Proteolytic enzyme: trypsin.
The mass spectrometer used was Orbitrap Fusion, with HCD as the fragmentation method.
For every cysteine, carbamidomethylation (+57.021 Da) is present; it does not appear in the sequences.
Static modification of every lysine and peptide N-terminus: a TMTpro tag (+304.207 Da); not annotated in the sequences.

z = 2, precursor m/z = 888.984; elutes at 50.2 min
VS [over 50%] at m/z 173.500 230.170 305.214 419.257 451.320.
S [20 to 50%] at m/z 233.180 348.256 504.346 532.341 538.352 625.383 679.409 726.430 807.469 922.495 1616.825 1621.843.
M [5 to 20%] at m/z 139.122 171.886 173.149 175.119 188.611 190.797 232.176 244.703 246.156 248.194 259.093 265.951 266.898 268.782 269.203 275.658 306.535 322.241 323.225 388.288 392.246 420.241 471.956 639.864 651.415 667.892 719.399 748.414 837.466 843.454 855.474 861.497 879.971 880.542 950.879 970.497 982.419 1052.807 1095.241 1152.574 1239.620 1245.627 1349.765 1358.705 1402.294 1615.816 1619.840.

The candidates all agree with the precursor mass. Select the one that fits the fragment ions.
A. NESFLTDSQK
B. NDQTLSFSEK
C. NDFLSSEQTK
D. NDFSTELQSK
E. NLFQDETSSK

The peptide is NLFQDETSSK (E).

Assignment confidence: 0.99
Fragment annotation: 305.214 (cleaved tag) | 419.257 (b1) | 451.320 (y1) | 504.346 (a2) | 532.341 (b2) | 538.352 (y2) | 625.383 (y3) | 651.415 (a3) | 679.409 (b3) | 726.430 (y4) | 807.469 (b4) | 837.466 (y5-H2O) | 855.474 (y5) | 879.971 (precursor-H2O^2) | 922.495 (b5) | 970.497 (y6) | 1239.620 (b8) | 1245.627 (y8) | 1358.705 (y9)